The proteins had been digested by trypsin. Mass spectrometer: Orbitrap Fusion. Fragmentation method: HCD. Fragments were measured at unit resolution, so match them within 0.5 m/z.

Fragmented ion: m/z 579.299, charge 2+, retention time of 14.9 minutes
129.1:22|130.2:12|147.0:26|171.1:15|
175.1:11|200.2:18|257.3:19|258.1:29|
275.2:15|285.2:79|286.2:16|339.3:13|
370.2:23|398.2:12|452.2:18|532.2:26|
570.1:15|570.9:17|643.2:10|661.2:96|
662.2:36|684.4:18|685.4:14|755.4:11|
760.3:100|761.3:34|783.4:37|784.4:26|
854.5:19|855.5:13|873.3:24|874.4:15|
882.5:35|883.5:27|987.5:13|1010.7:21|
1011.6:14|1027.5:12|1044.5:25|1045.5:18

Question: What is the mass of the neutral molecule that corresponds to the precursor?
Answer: Result 1156.583 Da; calc: (m/z − 1.00728) × 2.

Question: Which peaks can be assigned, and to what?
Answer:
760.3  y6
661.2  y5
285.2  b3
662.2  y5 13C
761.3  y6 13C
532.2  y4
1044.5  y9
873.3  y7
370.2  a4
854.5  b8
257.3  a3
1045.5  y9 13C
171.1  b2
874.4  y7 13C
570.1  parent-H2O++
855.5  b8 13C
987.5  y8
398.2  b4
175.1  y1
643.2  y5-H2O

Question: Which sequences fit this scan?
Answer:
1. LGNLVENNER	99%

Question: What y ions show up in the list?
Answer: y1, y4, y5, y6, y7, y8 and y9.

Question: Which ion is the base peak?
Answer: m/z: 760.3 | Ion: y6 | Description: the last 6 residues (VENNER), charge 1+